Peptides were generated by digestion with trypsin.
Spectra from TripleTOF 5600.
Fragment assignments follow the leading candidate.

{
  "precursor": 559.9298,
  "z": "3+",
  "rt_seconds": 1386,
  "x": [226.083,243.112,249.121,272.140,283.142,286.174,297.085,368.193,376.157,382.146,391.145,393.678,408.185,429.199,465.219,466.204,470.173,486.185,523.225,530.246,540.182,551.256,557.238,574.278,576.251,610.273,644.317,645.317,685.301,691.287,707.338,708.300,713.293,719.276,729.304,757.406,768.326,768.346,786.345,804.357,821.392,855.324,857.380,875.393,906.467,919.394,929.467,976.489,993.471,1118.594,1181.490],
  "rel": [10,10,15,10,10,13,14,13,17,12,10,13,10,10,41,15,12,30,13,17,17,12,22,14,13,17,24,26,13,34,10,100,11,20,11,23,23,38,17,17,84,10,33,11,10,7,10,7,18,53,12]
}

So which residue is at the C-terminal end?
It is lysine (K).

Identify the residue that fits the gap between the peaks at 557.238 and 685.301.
The interval measures 128.063 and matches glutamine (Q), residue mass 128.059.

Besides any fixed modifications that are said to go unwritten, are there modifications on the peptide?
Yes - oxidation on M12.

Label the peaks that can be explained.
  465.22 y(4)
  708.30 y(6) +NE
  821.39 y(7) +I
  993.47 y(9) +TA
  243.11 b(2) +NQ
  557.24 b(5) +QDA
  685.30 b(6) +Q
  786.35 b(7) +T
  857.38 b(8) +A
  576.25 y(5)-H2O
  691.29 y(6)-NH3
  804.36 y(7)-NH3
  875.39 y(8)-NH3
  226.08 b(2)-NH3
  768.33 b(7)-H2O

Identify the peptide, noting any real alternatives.
NQQDAQTAINEM[+15.9949]NGK
Conf.: 0.99